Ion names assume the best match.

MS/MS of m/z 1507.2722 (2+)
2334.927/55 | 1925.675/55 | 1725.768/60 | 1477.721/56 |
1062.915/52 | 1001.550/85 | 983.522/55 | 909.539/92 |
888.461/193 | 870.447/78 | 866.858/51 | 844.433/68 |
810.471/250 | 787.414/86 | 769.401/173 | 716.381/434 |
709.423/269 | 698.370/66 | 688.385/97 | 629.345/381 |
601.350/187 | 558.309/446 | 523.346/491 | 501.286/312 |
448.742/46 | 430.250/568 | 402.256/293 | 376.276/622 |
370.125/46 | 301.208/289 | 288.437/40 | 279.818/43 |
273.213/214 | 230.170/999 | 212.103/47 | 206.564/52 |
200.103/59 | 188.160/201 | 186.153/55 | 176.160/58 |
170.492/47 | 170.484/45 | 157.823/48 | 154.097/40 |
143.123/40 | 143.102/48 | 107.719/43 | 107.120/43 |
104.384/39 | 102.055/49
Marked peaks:
m/z 102.055: imm(E)
m/z 200.103: int. AQ
m/z 230.170: cleaved tag
m/z 273.213: a1
m/z 301.208: b1
m/z 376.276: y1
m/z 402.256: a2
m/z 430.250: b2
m/z 501.286: b3
m/z 523.346: y2
m/z 558.309: b4
m/z 601.350: a5
m/z 629.345: b5
m/z 688.385: a6
m/z 698.370: b6-H2O
m/z 709.423: y3
m/z 716.381: b6
m/z 769.401: b7-H2O
m/z 787.414: b7
m/z 810.471: y4
m/z 870.447: b8-H2O
m/z 888.461: b8
m/z 909.539: y5
m/z 1001.550: b9
Ranked matches:
- (tmt)-AEAGASATLSC(cam)EVAQAQTEVTWFK(tmt), near certain, 99%
Modified residues: a TMT 6/10/11-plex tag on the N-terminus, carbamidomethylation on C11 and a TMT 6/10/11-plex tag on K24
Precursor mass error: +1.0 ppm
Source protein: Obscurin (Obscn, A2AAJ9)
Measured neutral mass: 3012.530 Da
Residues the ladder does not order: S10-E19

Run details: The biological source of the sample is Mus musculus. Experimental condition: strain: C57BL/6 background; material: tibialis anterior muscle; health: mixed: healthy and Duchenne muscular dystrophy models; time: 80 weeks of age; multiplexed genotypes: wild type, mdx, mdx52 (3 mice each); fraction: IEF fraction 31. The peptides result from digestion with trypsin. For these measurements the instrument was Q Exactive and fragmentation was done by HCD.